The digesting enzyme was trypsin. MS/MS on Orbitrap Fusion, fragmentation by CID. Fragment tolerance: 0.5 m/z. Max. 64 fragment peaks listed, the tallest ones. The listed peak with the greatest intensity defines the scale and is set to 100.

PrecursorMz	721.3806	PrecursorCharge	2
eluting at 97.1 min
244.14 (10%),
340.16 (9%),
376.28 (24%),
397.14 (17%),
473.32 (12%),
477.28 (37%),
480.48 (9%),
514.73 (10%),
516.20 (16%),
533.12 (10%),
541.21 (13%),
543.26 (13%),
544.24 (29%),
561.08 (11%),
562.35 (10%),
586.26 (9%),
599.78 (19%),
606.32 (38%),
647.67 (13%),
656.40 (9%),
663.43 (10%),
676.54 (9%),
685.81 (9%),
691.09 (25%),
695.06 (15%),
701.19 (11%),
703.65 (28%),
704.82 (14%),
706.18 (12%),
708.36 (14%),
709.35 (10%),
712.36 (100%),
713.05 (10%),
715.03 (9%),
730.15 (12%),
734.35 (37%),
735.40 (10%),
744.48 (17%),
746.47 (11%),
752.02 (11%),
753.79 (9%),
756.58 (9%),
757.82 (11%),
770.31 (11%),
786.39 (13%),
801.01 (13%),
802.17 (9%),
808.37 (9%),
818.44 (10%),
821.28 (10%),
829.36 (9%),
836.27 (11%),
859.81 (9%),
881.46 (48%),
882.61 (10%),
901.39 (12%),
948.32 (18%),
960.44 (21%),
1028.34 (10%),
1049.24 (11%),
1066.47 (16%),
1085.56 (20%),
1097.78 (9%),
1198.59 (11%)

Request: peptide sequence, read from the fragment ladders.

The precursor, m/z 721.3806 with charge state 2+, has neutral mass 1440.747 Da.

y series, C-terminal residue first, counted from water plus a proton (19.018):
y1 376.28: +357.26 = K(+229.16)
y2 477.28: +101.00 = T
y3 606.32: +129.04 = E
y4 734.35: +128.03 = Q
y5 881.46: +147.11 = F
y7 1085.56: +204.10 = a gap that fits F + G, or G + M(+15.99) (order open)
y8 1198.59: +113.03 = L/I
Subtracting the last y ion from MH+: 243.16 = a gap that fits D + Q, or E + N, or G + W, or R + S (order open)

b series, N-terminal residue first, counted from a proton (1.007):
b2 244.14: +243.13 = a gap that fits D + Q, or E + N, or G + W, or R + S (order open)
b ion 708.36: +464.22 = a gap, left open
b ion 1066.47: +358.11 = a gap, left open
Gap between the last b ion and the whole peptide (MH+, less water): 357.27 = K(+229.16)

From these steps alone: <gap 243.13>L<gap 204.10>FQETK[+229.1629]. Read L as L or I.

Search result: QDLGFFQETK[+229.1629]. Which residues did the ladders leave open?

QD accounts for the 243.13 gap (calc. 243.086).
GF accounts for the 204.10 gap (calc. 204.090).
Total: 1440.745 Da calculated, 1440.747 Da from the precursor.

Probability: 0.99
Fragment annotation: 244.14 b2 | 340.16 b3-NH3 | 376.28 y1 | 397.14 b4-NH3 | 477.28 y2 | 514.73 y6++ | 543.26 b5-H2O or y7++ | 544.24 b5-NH3 | 599.78 y8++ | 606.32 y3 | 708.36 b6 | 712.36 precursor-H2O++ | 734.35 y4 | 735.40 y4 isotope | 818.44 b7-H2O | 881.46 y5 | 882.61 y5 isotope | 1066.47 b9 | 1085.56 y7 | 1198.59 y8